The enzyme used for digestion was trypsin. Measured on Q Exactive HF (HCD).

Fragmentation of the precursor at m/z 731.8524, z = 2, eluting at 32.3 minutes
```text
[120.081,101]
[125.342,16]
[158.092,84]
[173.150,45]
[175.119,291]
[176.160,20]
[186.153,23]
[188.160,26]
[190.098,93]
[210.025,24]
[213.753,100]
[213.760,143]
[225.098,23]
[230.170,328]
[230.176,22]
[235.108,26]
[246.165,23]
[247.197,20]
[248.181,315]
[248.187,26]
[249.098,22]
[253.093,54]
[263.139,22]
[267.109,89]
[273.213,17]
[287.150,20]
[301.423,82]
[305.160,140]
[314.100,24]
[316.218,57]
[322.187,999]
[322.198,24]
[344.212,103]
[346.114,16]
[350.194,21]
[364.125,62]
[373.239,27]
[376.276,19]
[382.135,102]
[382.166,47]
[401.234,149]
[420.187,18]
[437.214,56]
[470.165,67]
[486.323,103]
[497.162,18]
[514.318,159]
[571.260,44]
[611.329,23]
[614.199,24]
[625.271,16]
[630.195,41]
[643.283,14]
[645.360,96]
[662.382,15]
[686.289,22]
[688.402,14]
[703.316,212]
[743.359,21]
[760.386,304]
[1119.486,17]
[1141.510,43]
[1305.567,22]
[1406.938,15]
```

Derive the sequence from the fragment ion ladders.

The precursor has m/z 731.8524 and charge 2+, which gives a neutral mass of 1461.690 Da.

y ions read from the C-terminal end; the starting point is water plus a proton (19.018):
y1 175.119: +156.101 = R
y2 322.187: +147.068 = F
y3 437.214: +115.027 = D
y5 703.316: +266.102 = a gap (could be E + H, in either order)
y 1119.486: +416.170 = a gap (residues unknown)
Final y -> MH+: 343.21 = N with the terminal +229.16

With a proton (1.007) as the starting point, the b ladder from the N-terminus reads:
b1 344.212: +343.205 = N with the terminal +229.16
b2 401.234: +57.022 = G
b3 514.318: +113.084 = L/I
b4 645.360: +131.042 = M
b5 760.386: +115.026 = D
b 1141.510: +381.124 = a gap (residues unknown)
From the end of the b ladder to the whole peptide (MH+, less water): 303.18 = a gap (could be F + R, in either order)

The steps fix [TMT6plex]-NGLMD{266.102}DFR, where a mass stands for residues that they leave open. L is written for L/I.

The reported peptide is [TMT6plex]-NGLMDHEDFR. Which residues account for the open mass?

- HE: calculated 266.102, observed 266.102
Peptide mass: 1461.687 Da (calculated).

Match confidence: very strong
Labelled peaks: y1 = 175.12, y2 = 322.19, y3 = 437.21, y5 = 703.32, y9 = 1119.49, b1 = 344.21, b2 = 401.23, b3 = 514.32, b4 = 645.36, b5 = 760.39, b8 = 1141.51, b8^2 = 571.26, y1-NH3 = 158.09, y2-NH3 = 305.16, y3-NH3 = 420.19, y5-NH3 = 686.29, b5-NH3 = 743.36, a1 = 316.22, a2 = 373.24, a3 = 486.32, internal DH-CO = 225.10, internal HE-H2O = 249.10, internal DH = 253.09, internal HE = 267.11, internal DHE-H2O = 364.13, internal DHE = 382.14, internal DHED = 497.16, immonium F = 120.08, cleaved tag = 230.17